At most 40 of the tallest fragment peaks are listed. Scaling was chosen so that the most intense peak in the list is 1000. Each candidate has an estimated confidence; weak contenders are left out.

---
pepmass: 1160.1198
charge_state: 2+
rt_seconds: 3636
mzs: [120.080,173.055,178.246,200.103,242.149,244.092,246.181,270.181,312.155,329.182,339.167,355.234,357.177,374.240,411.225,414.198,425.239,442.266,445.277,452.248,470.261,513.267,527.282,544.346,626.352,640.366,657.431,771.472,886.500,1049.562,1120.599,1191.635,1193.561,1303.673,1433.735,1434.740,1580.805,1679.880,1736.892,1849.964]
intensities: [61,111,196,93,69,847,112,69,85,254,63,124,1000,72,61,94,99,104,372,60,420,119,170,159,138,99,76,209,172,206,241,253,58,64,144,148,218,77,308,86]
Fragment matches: 246.18 y2 +VK; 374.24 y3 +Q; 445.28 y4 +A; 544.35 y5 +V; 657.43 y6 +L; 771.47 y7 +N; 1049.56 y9 +YD; 1120.60 y10 +A; 1191.64 y11 +A; 1580.81 y14 +FNQ; 1679.88 y15 +V; 1736.89 y16 +G; 1849.96 y17 +I; 173.06 b2 +DG; 244.09 b3 +A; 357.18 b4 +I; 470.26 b5 +I; 640.37 b7 +IG; 886.50 b9 +VF; 1433.74 b14; 339.17 b4-H2O; 452.25 b5-H2O; 329.18 a4; 442.27 a5; 200.10 QA internal; 242.15 GAI internal; 270.18 IGV internal; 355.23 GAII internal; 120.08 F immonium; 1434.74 b14 isotope
Peptide candidates:
1. DGAIIIGVFNQAAYDNLVAQVK 0.99
PTMs: none
Theoretical neutral mass: 2318.2270 Da
Error: -0.9 ppm
Cleavages seen: 18 of 21
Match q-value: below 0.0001
Measured neutral mass: 2318.225 Da
Residues whose order the peaks leave open: D1-G2, N10-Q11, V21-K22

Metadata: Organism(s): Prevotella intermedia ATCC 25611 = DSM 20706. The sample: strain: ATCC 25611. Proteolysis: trypsin. Acquired on Orbitrap Fusion Lumos.